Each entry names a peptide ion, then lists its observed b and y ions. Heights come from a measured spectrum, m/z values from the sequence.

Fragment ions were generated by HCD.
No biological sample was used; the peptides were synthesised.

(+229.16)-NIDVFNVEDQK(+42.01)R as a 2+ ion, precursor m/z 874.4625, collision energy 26
175.119 -> 300 [y1], 344.213 -> 460 [b1], 345.224 -> 80 [y2]
457.297 -> 320 [b2], 473.283 -> 999 [y3], 572.324 -> 939 [b3]
588.310 -> 270 [y4], 671.393 -> 280 [b4], 717.353 -> 90 [y5]
787.407 -> 30 [b11++], 816.421 -> 80 [y6], 818.461 -> 280 [b5]
930.464 -> 150 [y7], 932.504 -> 160 [b6], 1031.572 -> 120 [b7]
1077.532 -> 220 [y8], 1160.615 -> 150 [b8], 1176.601 -> 450 [y9]
1275.642 -> 370 [b9], 1291.628 -> 230 [y10], 1403.700 -> 40 [b10]
1404.712 -> 120 [y11]

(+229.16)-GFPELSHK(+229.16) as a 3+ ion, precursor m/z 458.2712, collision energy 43
257.171 -> 300 [y2++], 287.192 -> 250 [b1], 300.687 -> 60 [y3++]
376.276 -> 689 [y1], 434.260 -> 999 [b2], 470.277 -> 20 [y6++]
513.335 -> 200 [y2], 531.313 -> 50 [b3], 600.367 -> 150 [y3]
660.355 -> 420 [b4], 713.451 -> 20 [y4], 773.440 -> 30 [b5]
860.472 -> 20 [b6]

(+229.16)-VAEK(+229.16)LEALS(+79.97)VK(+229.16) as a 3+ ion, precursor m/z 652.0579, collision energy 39
329.239 -> 330 [b1], 376.276 -> 999 [y1], 400.276 -> 160 [b2]
443.792 -> 260 [b4++], 475.344 -> 270 [y2], 500.334 -> 170 [b5++]
529.318 -> 180 [b3], 564.855 -> 490 [b6++], 600.374 -> 360 [b7++]
656.916 -> 190 [b8++]

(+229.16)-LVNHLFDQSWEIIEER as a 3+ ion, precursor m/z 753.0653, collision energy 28
175.119 -> 70 [y1], 304.162 -> 200 [y2], 347.216 -> 999 [b4++]
403.758 -> 609 [b5++], 433.204 -> 90 [y3], 477.292 -> 190 [b6++]
534.806 -> 390 [b7++], 546.288 -> 150 [y4], 556.366 -> 260 [b3]
598.835 -> 400 [b8++], 642.351 -> 260 [b9++], 659.372 -> 210 [y5]
693.424 -> 390 [b4], 788.415 -> 190 [y6], 799.912 -> 230 [b11++]
806.509 -> 110 [b5], 856.454 -> 110 [b12++], 974.494 -> 250 [y7]
1061.526 -> 240 [y8], 1189.585 -> 180 [y9], 1304.612 -> 220 [y10]
1451.680 -> 350 [y11]

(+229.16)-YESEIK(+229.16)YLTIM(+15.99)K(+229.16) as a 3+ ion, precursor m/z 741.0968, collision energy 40
376.276 -> 609 [y1], 393.234 -> 430 [b1], 522.276 -> 539 [b2]
523.311 -> 120 [y2], 604.850 -> 899 [b6++], 609.308 -> 230 [b3]
636.395 -> 40 [y3], 686.382 -> 899 [b7++], 738.351 -> 999 [b4]
742.924 -> 659 [b8++], 793.448 -> 679 [b9++], 849.990 -> 170 [b10++]
850.507 -> 220 [y10++], 851.435 -> 539 [b5], 923.507 -> 30 [b11++]
1013.590 -> 20 [y6], 1208.693 -> 110 [b6], 1371.756 -> 70 [b7]
1484.840 -> 50 [b8], 1585.888 -> 30 [b9], 1846.007 -> 90 [b11]

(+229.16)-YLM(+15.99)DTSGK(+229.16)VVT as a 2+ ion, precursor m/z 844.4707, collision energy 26
393.234 -> 150 [b1], 506.318 -> 120 [b2], 653.353 -> 40 [b3]
685.873 -> 160 [b8++], 732.482 -> 40 [y5], 735.407 -> 420 [b9++]
768.380 -> 200 [b4], 784.942 -> 999 [b10++], 819.514 -> 70 [y6]
920.561 -> 250 [y7], 956.460 -> 20 [b6], 1035.588 -> 70 [y8]
1182.624 -> 50 [y9], 1295.708 -> 70 [y10], 1469.807 -> 30 [b9]

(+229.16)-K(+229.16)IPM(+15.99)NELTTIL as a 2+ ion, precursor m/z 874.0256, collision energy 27
245.186 -> 60 [y2], 346.234 -> 20 [y3], 447.281 -> 20 [y4]
529.825 -> 40 [b5++], 587.428 -> 70 [b1], 594.347 -> 280 [b6++]
650.889 -> 410 [b7++], 700.512 -> 150 [b2], 701.412 -> 579 [b8++]
751.936 -> 999 [b9++], 808.478 -> 749 [b10++], 944.600 -> 10 [b4]
1047.539 -> 50 [y9], 1187.686 -> 30 [b6], 1300.770 -> 40 [b7]
1401.818 -> 30 [b8]

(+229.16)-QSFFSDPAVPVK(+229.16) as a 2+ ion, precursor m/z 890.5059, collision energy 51
358.229 -> 999 [b1], 376.276 -> 579 [y1], 445.261 -> 719 [b2]
475.344 -> 140 [y2], 572.397 -> 340 [y3], 592.329 -> 340 [b3]
671.465 -> 20 [y4], 739.398 -> 130 [b4], 826.430 -> 60 [b5]
941.457 -> 270 [b6]

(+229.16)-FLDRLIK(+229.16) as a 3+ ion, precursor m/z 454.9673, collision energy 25
245.184 -> 50 [y2++], 301.726 -> 10 [y3++], 376.276 -> 370 [y1]
377.239 -> 30 [b1], 379.776 -> 999 [y4++], 381.229 -> 400 [b4++]
437.290 -> 20 [y5++], 437.771 -> 60 [b5++], 489.360 -> 190 [y2]
490.323 -> 50 [b2], 493.832 -> 50 [y6++], 494.313 -> 140 [b6++]
602.444 -> 160 [y3], 605.350 -> 390 [b3]